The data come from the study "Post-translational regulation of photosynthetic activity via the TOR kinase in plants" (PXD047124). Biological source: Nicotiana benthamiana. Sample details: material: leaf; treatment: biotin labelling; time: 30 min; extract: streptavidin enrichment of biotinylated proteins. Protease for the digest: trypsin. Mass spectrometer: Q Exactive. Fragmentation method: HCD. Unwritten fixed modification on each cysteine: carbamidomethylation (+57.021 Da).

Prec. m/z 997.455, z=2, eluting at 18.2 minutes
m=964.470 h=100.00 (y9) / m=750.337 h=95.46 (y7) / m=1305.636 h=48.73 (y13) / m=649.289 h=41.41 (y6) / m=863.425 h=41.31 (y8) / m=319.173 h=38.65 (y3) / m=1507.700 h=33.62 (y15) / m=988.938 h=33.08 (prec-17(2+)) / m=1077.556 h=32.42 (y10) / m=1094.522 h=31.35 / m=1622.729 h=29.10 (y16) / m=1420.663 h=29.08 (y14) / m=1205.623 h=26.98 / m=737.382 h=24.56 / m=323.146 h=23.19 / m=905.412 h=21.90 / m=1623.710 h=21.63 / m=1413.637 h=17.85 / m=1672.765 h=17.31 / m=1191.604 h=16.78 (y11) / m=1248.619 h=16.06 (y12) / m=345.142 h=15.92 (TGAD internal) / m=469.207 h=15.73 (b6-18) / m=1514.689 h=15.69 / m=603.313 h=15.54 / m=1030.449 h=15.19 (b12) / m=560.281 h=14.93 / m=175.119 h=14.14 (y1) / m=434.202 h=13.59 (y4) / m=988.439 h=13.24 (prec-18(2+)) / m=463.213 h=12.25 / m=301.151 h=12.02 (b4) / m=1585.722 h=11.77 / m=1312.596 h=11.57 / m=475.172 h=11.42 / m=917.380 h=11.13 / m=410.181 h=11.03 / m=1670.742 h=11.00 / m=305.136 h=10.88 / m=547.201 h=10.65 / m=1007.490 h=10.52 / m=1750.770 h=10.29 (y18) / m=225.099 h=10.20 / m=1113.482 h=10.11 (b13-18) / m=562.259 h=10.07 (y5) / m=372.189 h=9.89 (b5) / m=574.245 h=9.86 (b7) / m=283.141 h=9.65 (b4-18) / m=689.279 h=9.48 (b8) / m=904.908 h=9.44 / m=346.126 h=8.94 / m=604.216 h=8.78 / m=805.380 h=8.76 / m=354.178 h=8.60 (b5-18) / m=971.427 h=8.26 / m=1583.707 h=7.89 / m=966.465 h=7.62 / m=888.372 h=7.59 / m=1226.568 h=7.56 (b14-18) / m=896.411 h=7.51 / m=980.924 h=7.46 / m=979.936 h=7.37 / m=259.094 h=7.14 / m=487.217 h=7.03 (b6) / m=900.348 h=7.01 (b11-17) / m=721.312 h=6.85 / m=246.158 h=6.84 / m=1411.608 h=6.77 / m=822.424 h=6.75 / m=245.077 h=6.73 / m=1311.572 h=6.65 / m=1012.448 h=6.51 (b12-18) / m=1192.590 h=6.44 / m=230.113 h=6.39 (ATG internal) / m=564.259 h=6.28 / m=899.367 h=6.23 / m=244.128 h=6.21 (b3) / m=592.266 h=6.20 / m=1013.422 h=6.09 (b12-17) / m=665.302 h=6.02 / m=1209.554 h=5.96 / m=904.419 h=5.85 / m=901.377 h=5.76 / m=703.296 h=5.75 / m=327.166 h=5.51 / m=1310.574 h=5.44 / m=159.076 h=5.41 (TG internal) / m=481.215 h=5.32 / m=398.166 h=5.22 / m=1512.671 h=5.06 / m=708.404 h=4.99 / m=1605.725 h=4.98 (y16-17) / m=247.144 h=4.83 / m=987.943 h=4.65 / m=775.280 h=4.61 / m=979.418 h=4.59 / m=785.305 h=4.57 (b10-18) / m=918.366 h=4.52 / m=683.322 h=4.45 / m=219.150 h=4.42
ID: AATGADSDGGNITITSQDGSR - 0.99
PTMs: none
Chemical formula: C77H128N26O36
Theoretical neutral mass: 1992.8985 Da
Share of listed intensity explained: 57%
Bonds covered: 17 of 20
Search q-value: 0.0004
Precursor neutral mass: 1992.895 Da